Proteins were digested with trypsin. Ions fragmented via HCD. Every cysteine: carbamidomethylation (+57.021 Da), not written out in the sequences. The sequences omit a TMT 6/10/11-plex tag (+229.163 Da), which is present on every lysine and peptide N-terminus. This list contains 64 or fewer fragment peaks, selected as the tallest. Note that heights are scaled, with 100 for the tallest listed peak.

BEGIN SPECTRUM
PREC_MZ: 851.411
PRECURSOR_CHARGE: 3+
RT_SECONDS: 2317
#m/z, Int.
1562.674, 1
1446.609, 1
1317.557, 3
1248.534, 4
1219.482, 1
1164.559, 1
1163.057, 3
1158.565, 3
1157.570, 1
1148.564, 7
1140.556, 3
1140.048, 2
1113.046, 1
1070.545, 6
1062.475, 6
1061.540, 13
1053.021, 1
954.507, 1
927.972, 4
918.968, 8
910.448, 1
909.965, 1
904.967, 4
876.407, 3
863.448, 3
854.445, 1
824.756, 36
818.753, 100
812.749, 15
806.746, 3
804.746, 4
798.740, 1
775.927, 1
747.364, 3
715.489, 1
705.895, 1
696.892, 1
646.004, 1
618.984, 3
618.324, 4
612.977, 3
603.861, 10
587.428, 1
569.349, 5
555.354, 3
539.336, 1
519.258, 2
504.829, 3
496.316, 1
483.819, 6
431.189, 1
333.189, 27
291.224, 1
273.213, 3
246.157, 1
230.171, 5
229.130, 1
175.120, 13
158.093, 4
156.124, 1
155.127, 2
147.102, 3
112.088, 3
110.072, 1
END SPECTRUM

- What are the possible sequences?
  KQHRES[Phospho]GEGEEEVADSAR (very strong)

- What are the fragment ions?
  175.120 [y1], 246.157 [y2], 333.189 [y3], 519.258 [y5], 618.324 [y6], 747.364 [y7], 876.407 [y8], 1062.475 [y10], 1248.534 [y12], 587.428 [b1], 715.489 [b2], 504.829 [b4++], 569.349 [b5++], 158.093 [y1-NH3], 229.130 [y2-NH3], 431.189 [y4-NH3], 1317.557 [y13-H3PO4], 1446.609 [y14-H3PO4], 496.316 [b4-NH3++], 603.861 [b6-H3PO4++], 696.892 [b8-H3PO4++], 854.445 [b11-H3PO4++], 918.968 [b12-H3PO4++], 1061.540 [b15-H3PO4++], 818.753 [p-H3PO4+++], 110.072 [imm(H)], 112.088 [imm(R-NH3)], 230.171 [intact tag]

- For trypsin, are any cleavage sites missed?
  The count is 2, after K1 and R4.

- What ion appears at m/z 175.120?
  mz=175.120; ion=y1; description=the last residue (R), charge 1+

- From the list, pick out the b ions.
  b1, b2, b4 and b5.

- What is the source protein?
  Leucine-rich repeat-containing protein 47 (Lrrc47, Q505F5), residues 288 to 305.